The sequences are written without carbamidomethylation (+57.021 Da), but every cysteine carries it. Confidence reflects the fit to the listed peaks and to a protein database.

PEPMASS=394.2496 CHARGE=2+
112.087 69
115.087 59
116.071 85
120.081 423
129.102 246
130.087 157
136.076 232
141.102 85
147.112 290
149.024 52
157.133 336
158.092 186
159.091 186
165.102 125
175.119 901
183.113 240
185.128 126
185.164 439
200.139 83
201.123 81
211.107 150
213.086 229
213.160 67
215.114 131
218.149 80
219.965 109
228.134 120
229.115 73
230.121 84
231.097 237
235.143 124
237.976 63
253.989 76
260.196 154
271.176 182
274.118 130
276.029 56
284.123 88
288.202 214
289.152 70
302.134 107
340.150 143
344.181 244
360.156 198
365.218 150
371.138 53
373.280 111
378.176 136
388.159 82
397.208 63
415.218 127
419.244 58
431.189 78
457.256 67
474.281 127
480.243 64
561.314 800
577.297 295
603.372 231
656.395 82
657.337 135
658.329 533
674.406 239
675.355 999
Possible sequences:
* LATELIK, probable, 95%
Modified residues: none
Theoretical neutral mass: 786.4851 Da
Precursor error: -0.6 ppm
Explained intensity: 18%
Stretches of unproven order: T3-E4
Ion assignments:
112.087 69 none
115.087 59 none
116.071 85 none
120.081 423 none
129.102 246 y1-18
130.087 157 y1-17
136.076 232 none
141.102 85 none
147.112 290 y1
149.024 52 none
157.133 336 a2
158.092 186 none
159.091 186 none
165.102 125 none
175.119 901 none
183.113 240 none
185.128 126 b2
185.164 439 none
200.139 83 none
201.123 81 none
211.107 150 none
213.086 229 none
213.160 67 none
215.114 131 none
218.149 80 none
219.965 109 none
228.134 120 none
229.115 73 none
230.121 84 none
231.097 237 none
235.143 124 none
237.976 63 none
253.989 76 none
260.196 154 y2
271.176 182 none
274.118 130 none
276.029 56 none
284.123 88 none
288.202 214 none
289.152 70 none
302.134 107 none
340.150 143 none
344.181 244 none
360.156 198 none
365.218 150 none
371.138 53 none
373.280 111 y3
378.176 136 none
388.159 82 none
397.208 63 b4-18
415.218 127 b4
419.244 58 none
431.189 78 none
457.256 67 none
474.281 127 none
480.243 64 none
561.314 800 none
577.297 295 none
603.372 231 y5
656.395 82 y6-18
657.337 135 none
658.329 533 none
674.406 239 y6
675.355 999 none

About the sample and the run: The digesting enzyme was trypsin. Spectra were acquired by HCD fragmentation; the instrument was Q Exactive.